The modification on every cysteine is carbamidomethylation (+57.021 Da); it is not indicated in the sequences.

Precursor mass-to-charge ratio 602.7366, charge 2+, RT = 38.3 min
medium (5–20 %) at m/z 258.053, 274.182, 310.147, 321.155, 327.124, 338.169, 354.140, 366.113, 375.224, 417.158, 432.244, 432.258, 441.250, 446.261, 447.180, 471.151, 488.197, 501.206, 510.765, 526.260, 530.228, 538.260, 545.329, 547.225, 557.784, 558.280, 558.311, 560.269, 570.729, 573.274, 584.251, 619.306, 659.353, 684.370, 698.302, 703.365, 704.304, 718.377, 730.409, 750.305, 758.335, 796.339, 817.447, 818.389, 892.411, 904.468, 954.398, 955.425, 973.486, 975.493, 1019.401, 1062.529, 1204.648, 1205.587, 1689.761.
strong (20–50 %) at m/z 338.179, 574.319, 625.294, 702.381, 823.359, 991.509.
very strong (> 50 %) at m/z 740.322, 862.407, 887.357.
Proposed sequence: DAMM[Oxidation]DSAEYR
P(correct): 0.99
Formula: C47H73N13O20S2
Precursor error: +4.2 ppm
Intensity explained: 30%
Backbone bonds with an ion: 5 of 9
Protein: ATP synthase subunit J, mitochondrial (atp18, O13931)
Position in protein: 36-45
Taxon: Schizosaccharomyces pombe
Residues the ladder does not order: D1-M3, A7-E8, Y9-R10
Fragment assignments: y2 338.179 | y4 538.260 | y5 625.294 | y6 740.322 | y7 887.357 | y2-NH3 321.155 | y7-CH4SO 823.359 | y8-CH4SO 954.398
Looks chimeric with: AASICQQAIDK (2+, m/z 602.80): y3 375.224 | y4 446.261 | y5 574.319 | y6 702.381 | y7 862.407 | y8 975.493 | y9 1062.529

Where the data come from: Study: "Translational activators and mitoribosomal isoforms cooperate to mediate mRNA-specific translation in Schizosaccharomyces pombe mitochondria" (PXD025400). The sample analysed here came from Schizosaccharomyces pombe 927. The digesting enzyme was trypsin. Mass spectrometer: timsTOF Pro.